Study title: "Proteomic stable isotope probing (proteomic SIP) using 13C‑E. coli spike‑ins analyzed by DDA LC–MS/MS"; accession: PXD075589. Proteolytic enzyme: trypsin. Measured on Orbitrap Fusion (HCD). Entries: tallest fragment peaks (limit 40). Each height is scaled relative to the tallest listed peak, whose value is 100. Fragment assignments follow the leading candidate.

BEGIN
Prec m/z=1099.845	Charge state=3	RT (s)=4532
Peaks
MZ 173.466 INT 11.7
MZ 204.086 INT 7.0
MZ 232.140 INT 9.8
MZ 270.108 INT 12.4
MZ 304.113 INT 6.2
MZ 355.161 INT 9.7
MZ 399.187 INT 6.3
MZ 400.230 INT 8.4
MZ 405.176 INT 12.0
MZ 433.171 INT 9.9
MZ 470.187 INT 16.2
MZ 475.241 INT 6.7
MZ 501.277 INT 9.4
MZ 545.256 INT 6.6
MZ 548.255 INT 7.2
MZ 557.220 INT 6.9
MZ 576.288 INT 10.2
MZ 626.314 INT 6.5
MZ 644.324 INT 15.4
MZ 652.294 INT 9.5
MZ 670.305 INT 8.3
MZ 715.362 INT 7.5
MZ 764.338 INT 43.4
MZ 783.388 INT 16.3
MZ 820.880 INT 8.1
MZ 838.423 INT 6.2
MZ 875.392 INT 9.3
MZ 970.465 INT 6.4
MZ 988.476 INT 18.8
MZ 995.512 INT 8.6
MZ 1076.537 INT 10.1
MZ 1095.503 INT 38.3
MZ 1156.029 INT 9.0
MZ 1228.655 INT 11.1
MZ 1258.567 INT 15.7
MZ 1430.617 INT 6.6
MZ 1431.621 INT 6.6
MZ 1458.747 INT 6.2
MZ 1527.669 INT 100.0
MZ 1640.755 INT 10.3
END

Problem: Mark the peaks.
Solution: 1527.669 y13, 764.338 y13++, 1095.503 y9, 988.476 b9, 470.187 internal-PEQD, 1258.567 y10, 644.324 b6, 270.108 internal-PGD, 1640.755 y14, 576.288 y5, 433.171 internal-PGDY, 232.140 y2, 355.161 internal-PEQ, 875.392 b8, 670.305 internal-PEQDSL, 820.880 y14++, 715.362 b7, 548.255 y9++, 557.220 internal-PEQDS, 475.241 y4, 1430.617 y12, 1431.621 y12 isotope, 545.256 b5, 626.314 b6-H2O, 970.465 b9-H2O, 399.187 b4-H2O, 304.113 b3, 838.423 y7

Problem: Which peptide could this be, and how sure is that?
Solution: SDTIQVAC(cam)IPEQDSLLPGDYPC(cam)YVTGWGR
ID confidence: 99%
Could also be: none close

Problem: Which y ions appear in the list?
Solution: y2, y4, y5, y7, y9, y10, y12, y13 and y14.

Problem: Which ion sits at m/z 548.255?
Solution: Peak at m/z 548.255, assigned y9++: the last 9 residues (PCYVTGWGR), charge 2+.